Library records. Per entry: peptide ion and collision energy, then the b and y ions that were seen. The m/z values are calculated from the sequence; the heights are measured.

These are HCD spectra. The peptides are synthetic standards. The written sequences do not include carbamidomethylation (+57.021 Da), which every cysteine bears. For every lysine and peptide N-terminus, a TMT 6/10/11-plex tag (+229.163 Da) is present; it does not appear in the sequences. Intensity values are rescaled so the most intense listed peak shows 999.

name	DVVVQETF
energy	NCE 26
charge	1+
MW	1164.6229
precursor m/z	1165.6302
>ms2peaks
[345.197, 130] b1
[444.266, 310] b2
[524.235, 20] y4
[543.334, 839] b3
[642.402, 999] b4
[722.372, 10] y6
[770.461, 699] b5
[821.440, 10] y7
[899.504, 929] b6
[1000.551, 579] b7
END

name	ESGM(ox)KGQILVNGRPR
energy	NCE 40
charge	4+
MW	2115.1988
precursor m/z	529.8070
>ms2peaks
[175.119, 999] y1
[243.151, 185] y4²⁺
[272.172, 777] y2
[300.172, 222] y5²⁺
[349.706, 259] y6²⁺
[359.213, 370] b1
[406.248, 259] y7²⁺
[446.245, 148] b2
[462.791, 185] y8²⁺
[485.294, 259] y4
[489.642, 333] y11³⁺
[503.266, 740] b3
[504.283, 481] b5²⁺
[526.820, 148] y9²⁺
[532.794, 370] b6²⁺
[555.331, 333] y10²⁺
[596.823, 925] b7²⁺
[599.337, 962] y5
[650.302, 37] b4
[653.365, 407] b8²⁺
[698.406, 925] y6
[709.908, 111] b9²⁺
[811.490, 555] y7
[924.574, 185] y8
[1109.654, 37] y10
END

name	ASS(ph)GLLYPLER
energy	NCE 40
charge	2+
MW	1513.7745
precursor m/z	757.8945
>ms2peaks
[175.119, 999] y1
[301.207, 519] b1
[304.162, 90] y2
[388.239, 220] b2
[417.246, 30] y3
[514.298, 579] y4
[677.362, 240] y5
[725.343, 160] b5
[790.446, 160] y6
[838.427, 130] b6
[903.530, 270] y7
[960.551, 230] y8
[1001.491, 60] b7
END

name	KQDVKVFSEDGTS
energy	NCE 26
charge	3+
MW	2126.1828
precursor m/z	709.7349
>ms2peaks
[106.050, 61] y1
[207.098, 121] y2
[294.218, 121] b1²⁺
[358.247, 91] b2²⁺
[415.760, 999] b3²⁺
[465.295, 91] b4²⁺
[595.221, 30] y6
[643.924, 212] b5²⁺
[693.458, 242] b6²⁺
[766.992, 151] b7²⁺
[810.508, 61] b8²⁺
[875.029, 91] b9²⁺
[932.543, 91] b10²⁺
[961.054, 121] b11²⁺
[1011.577, 30] b12²⁺
[1297.684, 91] y10
END

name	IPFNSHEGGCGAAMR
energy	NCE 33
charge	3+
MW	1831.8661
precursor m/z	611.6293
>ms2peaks
[175.119, 150] y1
[306.159, 30] y2
[343.254, 509] b1
[377.197, 30] y3
[448.234, 30] y4
[463.258, 230] b6²⁺
[505.255, 80] y5
[523.219, 290] y10²⁺
[527.780, 370] b7²⁺
[556.290, 130] b8²⁺
[566.735, 90] y11²⁺
[584.801, 50] b9²⁺
[587.375, 170] b3
[623.756, 60] y12²⁺
[664.816, 30] b10²⁺
[665.286, 90] y6
[693.327, 80] b11²⁺
[701.418, 300] b4
[722.307, 140] y7
[728.846, 90] b12²⁺
[745.817, 280] y14²⁺
[764.364, 70] b13²⁺
[779.329, 999] y8
[788.450, 609] b5
[908.371, 759] y9
[925.509, 30] b6
[1045.430, 70] y10
[1132.462, 30] y11
END

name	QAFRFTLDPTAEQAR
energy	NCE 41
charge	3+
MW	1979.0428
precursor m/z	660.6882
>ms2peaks
[120.081, 280] immonium F
[175.119, 390] y1
[246.156, 70] y2
[252.132, 60] y4²⁺
[358.229, 190] b1
[366.721, 150] b4²⁺
[374.215, 210] y3
[386.701, 30] y7²⁺
[429.266, 250] b2
[440.256, 20] b5²⁺
[490.779, 60] b6²⁺
[503.257, 60] y4
[547.321, 70] b7²⁺
[574.294, 100] y5
[576.334, 120] b3
[604.835, 969] b8²⁺
[653.361, 30] b9²⁺
[675.342, 90] y6
[703.885, 70] b10²⁺
[739.404, 40] b11²⁺
[772.395, 999] y7
[803.925, 30] b12²⁺
[887.422, 40] y8
[903.473, 10] b14²⁺
[980.552, 30] b6
[1000.506, 20] y9
[1101.553, 10] y10
[1208.662, 20] b8
[1248.622, 20] y11
END